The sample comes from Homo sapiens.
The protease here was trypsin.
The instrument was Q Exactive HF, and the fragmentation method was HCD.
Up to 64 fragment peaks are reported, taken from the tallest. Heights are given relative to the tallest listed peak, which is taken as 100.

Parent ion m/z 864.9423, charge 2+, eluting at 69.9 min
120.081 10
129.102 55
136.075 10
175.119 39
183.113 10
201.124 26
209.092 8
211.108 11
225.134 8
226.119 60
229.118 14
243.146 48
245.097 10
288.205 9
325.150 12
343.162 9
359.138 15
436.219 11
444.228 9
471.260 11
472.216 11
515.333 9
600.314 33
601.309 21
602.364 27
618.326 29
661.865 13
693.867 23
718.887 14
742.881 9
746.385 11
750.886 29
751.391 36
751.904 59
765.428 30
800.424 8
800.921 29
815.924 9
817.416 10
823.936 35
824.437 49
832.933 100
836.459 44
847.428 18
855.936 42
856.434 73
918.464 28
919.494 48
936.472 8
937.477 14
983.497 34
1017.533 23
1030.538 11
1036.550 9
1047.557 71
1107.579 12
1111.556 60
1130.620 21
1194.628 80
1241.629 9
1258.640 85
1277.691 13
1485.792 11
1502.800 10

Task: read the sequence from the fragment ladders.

The precursor is at m/z 864.9423, its charge is 2+, and its neutral mass is 1727.870 Da.

Starting from water plus a proton (19.018), the y series reads from the C-terminus:
y1 175.119: +156.101 = R
y2 288.205: +113.086 = L/I
y4 515.333: +227.128 = a gap, perhaps A + R, or L/I + N, or Q + V
y5 602.364: +87.031 = S
y6 765.428: +163.064 = Y
y7 836.459: +71.031 = A
y8 983.497: +147.038 = M(+15.99)
y9 1111.556: +128.059 = Q
y10 1258.640: +147.084 = F
From the final y ion to the whole peptide (MH+): 470.24 = a gap, left open

b ladder, starting at 1.007 for a proton, read from the N-terminus:
b2 229.118: +228.111 = a gap, perhaps D + L/I, or E + V, or M + P
b3 343.162: +114.044 = N
b4 471.260: +128.098 = K
b5 618.326: +147.066 = F
b6 746.385: +128.059 = Q

Together the steps give <gap 228.111>NKFQM[Oxidation]AYS<gap 227.128>LR, with each open stretch written as its mass. Mass does not tell L from I, so L stands for either.

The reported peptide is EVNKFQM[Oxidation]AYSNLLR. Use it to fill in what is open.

Gap 228.111 -> EV (228.111)
Gap 227.128 -> NL (227.127)
The peptide's calculated mass is 1727.866 Da.

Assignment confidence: 99%
Fragment annotation: y1 175.119 | y2 288.205 | y4 515.333 | y5 602.364 | y6 765.428 | y7 836.459 | y8 983.497 | y9 1111.556 | y10 1258.640 | y11(2+) 693.867 | y12(2+) 750.886 | y13(2+) 800.424 | b2 229.118 | b3 343.162 | b4 471.260 | b5 618.326 | b6 746.385 | y9-64 1047.557 | y10-64 1194.628 | y11-64(2+) 661.865 | y12-64(2+) 718.887 | b2-18 211.108 | b3-18 325.150 | b5-18 600.314 | b5-17 601.309 | a2 201.124 | prec-18(2+) 855.936 | prec-17(2+) 856.434 | internal NK 243.146 | immonium F 120.081 | immonium Y 136.075 | y12(2+)+i 751.391